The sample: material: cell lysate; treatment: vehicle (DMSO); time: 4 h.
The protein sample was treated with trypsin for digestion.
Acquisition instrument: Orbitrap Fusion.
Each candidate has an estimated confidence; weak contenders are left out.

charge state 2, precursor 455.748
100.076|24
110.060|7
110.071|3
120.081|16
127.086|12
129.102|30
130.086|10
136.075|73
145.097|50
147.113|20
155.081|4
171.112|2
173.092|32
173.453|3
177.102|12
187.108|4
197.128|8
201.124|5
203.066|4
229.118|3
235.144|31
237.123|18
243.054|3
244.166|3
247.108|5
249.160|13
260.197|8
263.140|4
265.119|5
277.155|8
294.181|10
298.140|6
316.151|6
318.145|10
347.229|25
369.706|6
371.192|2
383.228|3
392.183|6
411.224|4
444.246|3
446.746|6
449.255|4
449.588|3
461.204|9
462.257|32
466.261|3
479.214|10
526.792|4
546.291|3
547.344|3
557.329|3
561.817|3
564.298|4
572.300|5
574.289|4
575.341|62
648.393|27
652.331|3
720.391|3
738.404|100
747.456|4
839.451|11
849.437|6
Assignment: ATYLDSIK
ID confidence: 0.70
Competing matches: ATYIDSIK, probability 0.30
Mass alone cannot separate the I and L versions.
Peaks accounted for, taking the likeliest candidate:
y6	738.40
imm(Y)	136.08
y5	575.34
a2	145.10
y4	462.26
b2	173.09
y1-H2O	129.10
y3	347.23
y1	147.11
internal TY-CO	237.12
internal YL-CO	249.16
y7	839.45
y1-NH3	130.09
internal YLDS	479.21
b3-H2O	318.15
internal YL	277.16
y2	260.20
y6^2+	369.71
internal LDS	316.15
prec-H2O^2+	446.75
internal LDS-H2O	298.14
internal YLD	392.18
internal TY-H2O	247.11
internal TY	265.12
internal SI	201.12
internal DS	203.07
y7-H2O^2+	411.22
b2-H2O	155.08
internal LD	229.12
y4-H2O	444.25
y5-H2O	557.33
y6-H2O	720.39